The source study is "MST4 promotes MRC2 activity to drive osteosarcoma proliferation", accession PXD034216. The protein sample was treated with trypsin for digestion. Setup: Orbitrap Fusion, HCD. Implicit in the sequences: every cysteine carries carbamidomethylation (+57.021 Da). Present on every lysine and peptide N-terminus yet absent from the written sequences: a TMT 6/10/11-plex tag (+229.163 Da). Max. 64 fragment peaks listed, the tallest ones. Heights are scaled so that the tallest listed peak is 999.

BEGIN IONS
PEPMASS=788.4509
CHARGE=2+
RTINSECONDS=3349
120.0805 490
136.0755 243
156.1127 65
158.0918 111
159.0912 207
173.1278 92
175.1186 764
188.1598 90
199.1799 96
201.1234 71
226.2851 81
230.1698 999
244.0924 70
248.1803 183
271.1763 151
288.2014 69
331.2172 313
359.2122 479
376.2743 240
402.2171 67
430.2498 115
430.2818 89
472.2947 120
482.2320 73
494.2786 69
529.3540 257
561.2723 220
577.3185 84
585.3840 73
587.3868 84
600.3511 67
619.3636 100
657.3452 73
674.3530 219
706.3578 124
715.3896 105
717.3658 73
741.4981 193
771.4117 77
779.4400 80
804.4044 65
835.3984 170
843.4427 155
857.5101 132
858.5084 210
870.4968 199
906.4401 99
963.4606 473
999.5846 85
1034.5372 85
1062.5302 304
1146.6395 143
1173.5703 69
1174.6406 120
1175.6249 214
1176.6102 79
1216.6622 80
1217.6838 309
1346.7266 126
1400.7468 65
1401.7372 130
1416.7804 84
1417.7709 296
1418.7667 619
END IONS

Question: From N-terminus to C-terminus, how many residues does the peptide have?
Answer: The peptide is 12 residues long.

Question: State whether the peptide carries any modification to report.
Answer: No, none.

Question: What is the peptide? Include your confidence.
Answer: EAFEEAGVLLLR - confident

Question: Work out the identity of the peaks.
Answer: 120.0805: immonium F, 158.0918: y1-NH3+, 175.1186: y1+, 230.1698: intact tag, 271.1763: y2-NH3+, 288.2014: y2+, 331.2172: a1+, 359.2122: b1+, 430.2498: b2+, 577.3185: b3+, 706.3578: b4+, 741.4981: y7+, 779.4400: prec-H2O++, 835.3984: b5+, 906.4401: b6+, 963.4606: b7+, 999.5846: y9+, 1034.5372: a8+, 1062.5302: b8+, 1146.6395: y10+, 1175.6249: b9+, 1217.6838: y11+

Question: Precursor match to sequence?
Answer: The deviation from the calculated m/z of 788.4508 is +0.1 ppm.

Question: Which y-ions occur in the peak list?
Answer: y1, y2, y7, y9, y10 and y11.

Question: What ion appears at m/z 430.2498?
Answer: m/z 430.2498 is assigned as b2+, that is, the first 2 residues (EA), charge 1+.